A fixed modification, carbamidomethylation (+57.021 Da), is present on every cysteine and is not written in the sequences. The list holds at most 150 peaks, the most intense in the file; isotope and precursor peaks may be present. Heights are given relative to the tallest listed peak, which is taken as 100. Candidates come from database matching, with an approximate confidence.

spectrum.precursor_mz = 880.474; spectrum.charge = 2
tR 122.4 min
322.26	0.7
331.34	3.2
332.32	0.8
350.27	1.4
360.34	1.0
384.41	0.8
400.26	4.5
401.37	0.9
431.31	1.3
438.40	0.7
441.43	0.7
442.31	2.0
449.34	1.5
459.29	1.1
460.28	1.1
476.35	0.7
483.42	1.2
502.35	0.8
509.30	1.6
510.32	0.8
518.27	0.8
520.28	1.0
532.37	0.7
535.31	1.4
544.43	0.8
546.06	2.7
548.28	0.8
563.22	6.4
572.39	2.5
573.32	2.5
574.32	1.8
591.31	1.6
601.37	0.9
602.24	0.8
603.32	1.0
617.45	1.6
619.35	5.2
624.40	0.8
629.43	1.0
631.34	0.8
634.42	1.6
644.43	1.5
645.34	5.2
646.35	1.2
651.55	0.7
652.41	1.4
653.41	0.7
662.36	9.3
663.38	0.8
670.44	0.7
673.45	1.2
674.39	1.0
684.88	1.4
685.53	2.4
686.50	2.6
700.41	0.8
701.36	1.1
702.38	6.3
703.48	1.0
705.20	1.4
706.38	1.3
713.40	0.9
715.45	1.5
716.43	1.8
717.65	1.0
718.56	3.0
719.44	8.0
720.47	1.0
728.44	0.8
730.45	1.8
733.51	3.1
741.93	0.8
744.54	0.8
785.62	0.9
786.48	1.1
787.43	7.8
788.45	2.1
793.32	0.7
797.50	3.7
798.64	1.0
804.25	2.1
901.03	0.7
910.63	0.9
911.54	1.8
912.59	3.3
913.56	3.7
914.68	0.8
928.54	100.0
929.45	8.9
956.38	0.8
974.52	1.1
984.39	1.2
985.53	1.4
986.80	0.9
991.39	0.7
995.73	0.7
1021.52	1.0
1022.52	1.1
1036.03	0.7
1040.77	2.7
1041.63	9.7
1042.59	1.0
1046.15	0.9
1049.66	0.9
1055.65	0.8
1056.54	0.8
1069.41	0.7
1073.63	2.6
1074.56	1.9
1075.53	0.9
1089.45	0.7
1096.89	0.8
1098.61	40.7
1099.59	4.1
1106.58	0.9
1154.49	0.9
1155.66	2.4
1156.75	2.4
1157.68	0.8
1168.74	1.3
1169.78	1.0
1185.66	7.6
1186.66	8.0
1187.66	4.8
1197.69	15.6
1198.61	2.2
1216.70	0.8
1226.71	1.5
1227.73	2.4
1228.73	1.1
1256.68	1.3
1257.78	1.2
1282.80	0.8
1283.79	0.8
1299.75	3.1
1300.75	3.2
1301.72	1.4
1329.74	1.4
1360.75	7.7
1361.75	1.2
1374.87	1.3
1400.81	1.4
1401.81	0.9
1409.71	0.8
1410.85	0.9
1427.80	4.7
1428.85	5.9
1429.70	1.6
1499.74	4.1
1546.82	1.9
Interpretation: NVWYVGLPSAELAVNK [50%]; else NVWYVGIPSAELAVNK [50%]
Neutral mass: 1758.933 Da
Peaks accounted for (first sequence): 400.26 -> b3 | 401.37 -> b3 isotope | 563.22 -> b4 | 645.34 -> b5-NH3 | 646.35 -> b5-NH3 isotope | 662.36 -> b5 | 663.38 -> b5 isotope | 702.38 -> b6-NH3 | 703.48 -> b6-NH3 isotope | 719.44 -> b6 | 720.47 -> b6 isotope | 912.59 -> b8-NH3 | 928.54 -> y9 | 1041.63 -> y10 | 1042.59 -> y10 isotope | 1098.61 -> y11 | 1099.59 -> y11 isotope | 1197.69 -> y12 | 1360.75 -> y13 | 1361.75 -> y13 isotope | 1499.74 -> b14

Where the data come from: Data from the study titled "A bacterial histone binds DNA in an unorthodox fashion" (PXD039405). Cleaved with trypsin. Fragmentation by CID. MS2 resolution: low (0.5 m/z tolerance).